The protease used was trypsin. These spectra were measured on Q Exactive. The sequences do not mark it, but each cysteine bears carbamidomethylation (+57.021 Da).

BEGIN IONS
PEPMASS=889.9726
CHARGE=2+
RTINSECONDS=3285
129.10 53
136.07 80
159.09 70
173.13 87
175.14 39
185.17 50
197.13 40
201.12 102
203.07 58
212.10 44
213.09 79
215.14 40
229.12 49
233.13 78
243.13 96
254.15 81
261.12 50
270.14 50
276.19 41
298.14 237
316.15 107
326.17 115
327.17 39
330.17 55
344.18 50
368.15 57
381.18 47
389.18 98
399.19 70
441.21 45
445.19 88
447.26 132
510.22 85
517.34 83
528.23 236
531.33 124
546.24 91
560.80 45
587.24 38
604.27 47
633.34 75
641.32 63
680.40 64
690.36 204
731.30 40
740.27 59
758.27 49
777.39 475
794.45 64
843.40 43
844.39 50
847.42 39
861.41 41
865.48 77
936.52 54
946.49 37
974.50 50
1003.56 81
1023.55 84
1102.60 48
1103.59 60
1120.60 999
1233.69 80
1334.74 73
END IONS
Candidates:
* N(+0.98)SLETLPSAANYGSLLK: fairly confident, 90%
PTMs: deamidation on N1; Formula: C78H127N19O28; Monoisotopic mass: 1777.9098 Da; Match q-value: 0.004; Precursor neutral mass: 1777.931 Da; Order not shown by the fragments: N1-S2, G13-K17
Interpreted peaks:
1120.60 y11
298.14 b3-H2O
528.23 b5-H2O
326.17 internal-LET-H2O
316.15 b3
201.12 internal-SL
243.13 internal-LE
546.24 b5
445.19 b4
173.13 internal-SL-CO
1023.55 y10
517.34 y5
1233.69 y12
136.07 immonium Y
865.48 y8
1334.74 y13
794.45 y7
680.40 y6
641.32 b6-H2O
203.07 b2
330.17 internal-SLE
936.52 y9
344.18 internal-LET
1102.60 y11-H2O
604.27 internal-PSAANY
560.80 y11++
215.14 internal-TL
197.13 internal-TL-H2O
327.17 internal-PSAA